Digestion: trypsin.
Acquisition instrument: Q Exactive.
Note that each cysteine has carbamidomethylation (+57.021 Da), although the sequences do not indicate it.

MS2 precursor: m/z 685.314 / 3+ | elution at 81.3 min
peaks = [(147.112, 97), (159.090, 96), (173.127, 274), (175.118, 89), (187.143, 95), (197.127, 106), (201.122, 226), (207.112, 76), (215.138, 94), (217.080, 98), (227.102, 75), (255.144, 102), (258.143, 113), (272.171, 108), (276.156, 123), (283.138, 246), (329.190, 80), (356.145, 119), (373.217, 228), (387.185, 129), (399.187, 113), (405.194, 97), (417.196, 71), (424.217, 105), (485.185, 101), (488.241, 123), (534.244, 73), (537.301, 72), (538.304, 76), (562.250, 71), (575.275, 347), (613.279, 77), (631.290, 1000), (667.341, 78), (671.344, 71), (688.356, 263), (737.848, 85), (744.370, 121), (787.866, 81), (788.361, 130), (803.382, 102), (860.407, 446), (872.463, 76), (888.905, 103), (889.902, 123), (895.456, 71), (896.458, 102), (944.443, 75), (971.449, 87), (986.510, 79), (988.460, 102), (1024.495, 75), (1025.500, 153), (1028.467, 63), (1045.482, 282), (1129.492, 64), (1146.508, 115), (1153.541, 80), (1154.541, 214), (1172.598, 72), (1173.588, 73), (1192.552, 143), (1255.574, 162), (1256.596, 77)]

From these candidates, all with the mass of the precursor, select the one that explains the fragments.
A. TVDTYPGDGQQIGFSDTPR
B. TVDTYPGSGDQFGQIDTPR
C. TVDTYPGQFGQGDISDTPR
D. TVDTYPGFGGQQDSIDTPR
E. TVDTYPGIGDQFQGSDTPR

TVDTYPGQFGQGDISDTPR (C). The b and y ion matches total 8 for A, 7 for B, 14 for C, 9 for D and 8 for E.

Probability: 0.90
Annotated peaks: 860.41 y8; 575.28 y5; 1045.48 y10; 173.13 a2; 688.36 y6; 283.14 int PGQ; 373.22 y3; 201.12 b2; 1192.55 y11; 488.24 y4; 399.19 b4-H2O; 272.17 y2; 255.14 y2-NH3; 803.38 y7; 988.46 y9; 175.12 y1; 971.45 y9-NH3; 737.85 y14^2+; 562.25 b5-H2O; 417.20 b4; 1028.47 y10-NH3